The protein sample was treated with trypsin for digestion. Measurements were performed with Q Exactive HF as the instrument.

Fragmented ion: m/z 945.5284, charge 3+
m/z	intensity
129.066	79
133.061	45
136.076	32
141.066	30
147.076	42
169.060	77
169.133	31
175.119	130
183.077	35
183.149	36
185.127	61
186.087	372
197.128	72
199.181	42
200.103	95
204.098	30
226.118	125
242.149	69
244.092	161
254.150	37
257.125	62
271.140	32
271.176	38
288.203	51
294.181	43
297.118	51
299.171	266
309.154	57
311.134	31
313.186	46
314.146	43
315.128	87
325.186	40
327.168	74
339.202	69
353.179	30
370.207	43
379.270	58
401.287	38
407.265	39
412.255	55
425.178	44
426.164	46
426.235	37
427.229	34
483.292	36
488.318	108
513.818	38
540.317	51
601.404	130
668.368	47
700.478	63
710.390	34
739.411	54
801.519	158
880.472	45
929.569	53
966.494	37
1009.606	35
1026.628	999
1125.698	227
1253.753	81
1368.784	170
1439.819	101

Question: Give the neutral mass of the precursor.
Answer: 2833.563 Da, found by subtracting 1.00728 from the m/z and multiplying the difference by 3.

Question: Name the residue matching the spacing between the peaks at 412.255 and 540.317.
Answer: gap=128.062; residue=glutamine (Q); residue mass=128.059

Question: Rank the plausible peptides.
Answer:
  GQILQQAGTSVLAQAN[Deamidated]QVPQTVLSLLR 0.98

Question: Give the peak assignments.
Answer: y1 at 175.119 | y2 at 288.203 | y3 at 401.287 | y4 at 488.318 | y5 at 601.404 | y6 at 700.478 | y7 at 801.519 | y8 at 929.569 | y9 at 1026.628 | y9^2+ at 513.818 | y10 at 1125.698 | y11 at 1253.753 | y12 at 1368.784 | y13 at 1439.819 | b2 at 186.087 | b3 at 299.171 | b4 at 412.255 | b5 at 540.317 | b6 at 668.368 | b7 at 739.411 | y9-17 at 1009.606 | b2-17 at 169.060 | b10-18 at 966.494 | a3 at 271.176 | internal AG at 129.066 | internal VP-28 at 169.133 | internal LA at 185.127 | internal VP at 197.128 | internal QA at 200.103 | internal PQ at 226.118 | internal QI at 242.149 | internal N[Deamidated]Q at 244.092 | internal QQ at 257.125 | internal AQA at 271.140 | internal PQT-18 at 309.154 | internal LAQ at 313.186 | internal QAN[Deamidated] at 315.128 | internal QVP at 325.186 | internal PQT at 327.168 | internal LQQ at 370.207 | internal VPQT at 426.235 | internal QILQ at 483.292